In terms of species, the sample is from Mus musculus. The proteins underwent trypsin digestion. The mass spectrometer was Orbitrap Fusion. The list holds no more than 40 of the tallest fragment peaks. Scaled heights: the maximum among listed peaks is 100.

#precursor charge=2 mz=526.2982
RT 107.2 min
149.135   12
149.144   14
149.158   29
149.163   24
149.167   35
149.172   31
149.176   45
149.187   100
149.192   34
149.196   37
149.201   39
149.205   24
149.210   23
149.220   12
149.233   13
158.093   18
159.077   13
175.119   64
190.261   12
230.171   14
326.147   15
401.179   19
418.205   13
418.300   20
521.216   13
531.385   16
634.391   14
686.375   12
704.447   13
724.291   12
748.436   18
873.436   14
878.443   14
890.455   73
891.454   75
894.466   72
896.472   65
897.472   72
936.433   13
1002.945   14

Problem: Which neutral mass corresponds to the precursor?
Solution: 1050.582 Da, where the mass equals 2 times (m/z − 1.00728).

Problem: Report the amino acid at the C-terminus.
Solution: Arginine (R).

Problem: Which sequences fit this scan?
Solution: (tmtpro)-LLCGGER (confidence 0.95)

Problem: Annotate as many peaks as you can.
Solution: {"175.119": "y1", "418.205": "y4", "521.216": "y5", "418.300": "b1", "531.385": "b2", "634.391": "b3", "748.436": "b5", "158.093": "y1-NH3", "401.179": "y4-NH3"}